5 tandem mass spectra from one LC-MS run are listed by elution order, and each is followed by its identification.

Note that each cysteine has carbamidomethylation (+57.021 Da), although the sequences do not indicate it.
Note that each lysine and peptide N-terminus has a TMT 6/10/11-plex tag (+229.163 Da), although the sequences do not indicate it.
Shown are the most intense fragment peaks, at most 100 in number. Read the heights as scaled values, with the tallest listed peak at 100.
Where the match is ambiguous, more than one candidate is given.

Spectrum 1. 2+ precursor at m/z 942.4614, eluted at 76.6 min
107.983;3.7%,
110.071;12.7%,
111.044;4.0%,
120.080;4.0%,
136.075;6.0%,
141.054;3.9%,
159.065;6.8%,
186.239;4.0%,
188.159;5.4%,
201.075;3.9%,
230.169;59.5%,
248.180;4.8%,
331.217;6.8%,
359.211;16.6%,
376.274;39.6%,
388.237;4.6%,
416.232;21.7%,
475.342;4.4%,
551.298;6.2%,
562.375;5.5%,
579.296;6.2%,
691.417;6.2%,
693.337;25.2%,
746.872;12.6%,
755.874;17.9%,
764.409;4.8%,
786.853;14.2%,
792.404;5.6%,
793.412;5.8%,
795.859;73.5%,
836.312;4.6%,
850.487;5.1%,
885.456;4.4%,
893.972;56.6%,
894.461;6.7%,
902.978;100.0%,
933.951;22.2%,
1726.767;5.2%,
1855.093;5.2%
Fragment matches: 376.274 is y1; 475.342 is y2; 562.375 is y3; 691.417 is y4; 359.211 is b1; 416.232 is b2; 579.296 is b3; 693.337 is b4; 792.404 is b5; 331.217 is a1; 388.237 is a2; 551.298 is a3; 764.409 is a5; 933.951 is precursor-NH3++; 136.075 is imm Y; 230.169 is whole tag
Shortlist:
  EGYNVY(ph)GTESVK (90%)
  EGYNVYGT(ph)ESVK (10%)
From protein: Glutamate receptor 3 (Gria3, Q9Z2W9)

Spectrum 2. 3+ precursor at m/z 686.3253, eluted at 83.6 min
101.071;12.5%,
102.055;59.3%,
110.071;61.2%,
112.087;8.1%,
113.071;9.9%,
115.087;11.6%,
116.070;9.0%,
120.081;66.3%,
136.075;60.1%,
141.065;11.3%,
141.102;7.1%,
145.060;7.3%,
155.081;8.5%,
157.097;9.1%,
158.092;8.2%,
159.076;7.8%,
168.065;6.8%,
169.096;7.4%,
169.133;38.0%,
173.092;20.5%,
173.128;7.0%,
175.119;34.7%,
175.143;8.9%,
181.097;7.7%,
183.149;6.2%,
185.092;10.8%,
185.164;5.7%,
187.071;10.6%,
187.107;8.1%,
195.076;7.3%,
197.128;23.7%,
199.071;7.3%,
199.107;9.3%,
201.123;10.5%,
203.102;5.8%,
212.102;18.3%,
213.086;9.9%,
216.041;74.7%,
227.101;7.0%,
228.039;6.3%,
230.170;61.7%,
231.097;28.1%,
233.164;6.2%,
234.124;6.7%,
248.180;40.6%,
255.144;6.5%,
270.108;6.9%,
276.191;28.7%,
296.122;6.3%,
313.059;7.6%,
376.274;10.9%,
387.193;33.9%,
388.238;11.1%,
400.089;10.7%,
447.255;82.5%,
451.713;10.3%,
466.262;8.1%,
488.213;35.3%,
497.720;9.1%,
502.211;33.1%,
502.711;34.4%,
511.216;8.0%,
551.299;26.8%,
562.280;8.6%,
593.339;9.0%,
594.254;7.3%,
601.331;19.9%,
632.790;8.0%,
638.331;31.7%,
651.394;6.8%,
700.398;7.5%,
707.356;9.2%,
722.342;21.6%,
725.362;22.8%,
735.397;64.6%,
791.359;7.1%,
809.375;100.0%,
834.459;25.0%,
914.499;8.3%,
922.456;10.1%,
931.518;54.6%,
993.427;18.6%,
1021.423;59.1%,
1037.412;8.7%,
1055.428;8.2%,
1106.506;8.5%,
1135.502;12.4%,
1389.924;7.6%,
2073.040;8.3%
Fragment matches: 175.119 is y1; 735.397 is y7; 834.459 is y8; 931.518 is y9; 466.262 is y9++; 388.238 is b2; 551.299 is b3; 638.331 is b4; 725.362 is b5; 1055.428 is b7; 158.092 is y1-NH3; 914.499 is y9-NH3; 707.356 is b5-H2O; 1037.412 is b7-H2O; 112.087 is imm R-NH3; 136.075 is imm Y; 216.041 is imm Y(ph); 230.170 is whole tag
Shortlist:
  SAYSSY(ph)SAPVSSSLSVR (90%)
From protein: Neurofilament light polypeptide (Nefl, P08551)

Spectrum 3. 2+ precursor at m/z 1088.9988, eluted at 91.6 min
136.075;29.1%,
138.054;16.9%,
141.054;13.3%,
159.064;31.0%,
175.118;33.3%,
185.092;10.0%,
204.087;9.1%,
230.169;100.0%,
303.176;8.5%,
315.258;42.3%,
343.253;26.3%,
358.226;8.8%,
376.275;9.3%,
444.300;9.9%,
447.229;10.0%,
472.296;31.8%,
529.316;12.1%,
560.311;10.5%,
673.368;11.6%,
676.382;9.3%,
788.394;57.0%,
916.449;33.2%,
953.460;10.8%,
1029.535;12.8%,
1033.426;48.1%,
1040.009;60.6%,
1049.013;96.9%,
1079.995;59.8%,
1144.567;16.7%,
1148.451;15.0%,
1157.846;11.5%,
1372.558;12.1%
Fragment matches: 175.118 is y1; 303.176 is y3; 447.229 is y5; 560.311 is y6; 1033.426 is y9; 1148.451 is y10; 343.253 is b1; 472.296 is b2; 529.316 is b3; 673.368 is b5; 788.394 is b6; 916.449 is b7; 1029.535 is b8; 1144.567 is b9; 315.258 is a1; 444.300 is a2; 1040.009 is precursor-H3PO4++; 1079.995 is precursor-H2O++; 136.075 is imm Y; 230.169 is whole tag
Shortlist:
  IEGSGDQIDTY(ph)ELSGGAR (99%)
From protein: Dynamin-1 (Dnm1, P39053)

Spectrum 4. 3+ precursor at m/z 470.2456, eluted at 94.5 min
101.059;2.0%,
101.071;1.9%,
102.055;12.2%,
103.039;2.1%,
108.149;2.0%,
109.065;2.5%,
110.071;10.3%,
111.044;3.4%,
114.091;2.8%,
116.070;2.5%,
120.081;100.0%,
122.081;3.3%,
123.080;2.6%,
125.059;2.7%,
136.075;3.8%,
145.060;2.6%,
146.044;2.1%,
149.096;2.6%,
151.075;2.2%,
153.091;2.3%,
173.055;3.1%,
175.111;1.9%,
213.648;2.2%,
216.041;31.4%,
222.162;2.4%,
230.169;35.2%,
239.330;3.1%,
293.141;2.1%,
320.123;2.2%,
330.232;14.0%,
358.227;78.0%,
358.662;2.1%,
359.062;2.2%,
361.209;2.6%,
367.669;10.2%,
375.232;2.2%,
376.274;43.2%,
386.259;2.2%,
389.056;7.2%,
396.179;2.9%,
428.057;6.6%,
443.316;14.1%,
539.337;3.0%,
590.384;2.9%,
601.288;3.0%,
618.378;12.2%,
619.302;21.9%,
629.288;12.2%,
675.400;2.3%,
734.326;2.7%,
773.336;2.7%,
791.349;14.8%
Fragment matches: 376.274 is y1; 619.302 is y2; 734.326 is y3; 367.669 is y3++; 791.349 is y4; 396.179 is y4++; 358.227 is b1; 618.378 is b3; 675.400 is b4; 601.288 is y2-H2O; 358.662 is y3-H2O++; 773.336 is y4-H2O; 330.232 is a1; 443.316 is a2; 590.384 is a3; 145.060 is GD-CO internal; 173.055 is GD internal; 320.123 is FGD internal; 359.062 is DY(ph) internal; 101.071 is imm Q; 120.081 is imm F; 136.075 is imm Y; 216.041 is imm Y(ph); 230.169 is whole tag
Shortlist:
  QIFGDY(ph)K (95%)
From protein: Myelin proteolipid protein (Plp1, P60202)

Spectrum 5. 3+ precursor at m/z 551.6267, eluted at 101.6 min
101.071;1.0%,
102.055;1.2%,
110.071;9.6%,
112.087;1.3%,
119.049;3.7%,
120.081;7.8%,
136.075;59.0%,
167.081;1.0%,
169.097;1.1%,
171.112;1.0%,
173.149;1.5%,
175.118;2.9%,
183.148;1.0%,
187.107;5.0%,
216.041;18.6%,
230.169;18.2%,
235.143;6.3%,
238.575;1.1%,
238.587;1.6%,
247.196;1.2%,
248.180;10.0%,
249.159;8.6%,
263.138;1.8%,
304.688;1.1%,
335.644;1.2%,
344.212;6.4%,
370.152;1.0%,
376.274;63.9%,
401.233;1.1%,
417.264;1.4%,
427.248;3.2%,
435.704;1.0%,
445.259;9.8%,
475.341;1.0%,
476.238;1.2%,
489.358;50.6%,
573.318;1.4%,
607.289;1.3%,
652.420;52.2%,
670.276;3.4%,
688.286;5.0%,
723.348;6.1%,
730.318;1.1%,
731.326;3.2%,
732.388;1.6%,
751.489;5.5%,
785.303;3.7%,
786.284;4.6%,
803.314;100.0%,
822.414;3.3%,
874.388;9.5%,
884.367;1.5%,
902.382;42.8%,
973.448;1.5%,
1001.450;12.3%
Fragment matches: 376.274 is y1; 489.358 is y2; 652.420 is y3; 751.489 is y4; 344.212 is b1; 445.259 is b2; 688.286 is b3; 803.314 is b4; 902.382 is b5; 1001.450 is b6; 427.248 is b2-H2O; 670.276 is b3-H2O; 785.303 is b4-H2O; 786.284 is b4-NH3; 884.367 is b5-H2O; 417.264 is a2; 874.388 is a5; 235.143 is VY-CO internal; 263.138 is VY internal; 136.075 is imm Y; 216.041 is imm Y(ph); 230.169 is whole tag
Shortlist:
  NTY(ph)DVVYLK (99%)

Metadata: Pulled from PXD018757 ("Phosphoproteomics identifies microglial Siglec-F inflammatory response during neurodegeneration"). In terms of species, the sample is from Mus musculus. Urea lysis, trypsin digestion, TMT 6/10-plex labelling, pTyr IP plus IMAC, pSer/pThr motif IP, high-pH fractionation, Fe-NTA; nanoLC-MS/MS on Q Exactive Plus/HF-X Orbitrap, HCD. Experimental condition: method: TMT labelled, phosphopeptide enrichment, LC-MS/MS; extract: phosphotyrosine enrichment. The proteins underwent trypsin digestion. For these spectra the fragmentation method was HCD.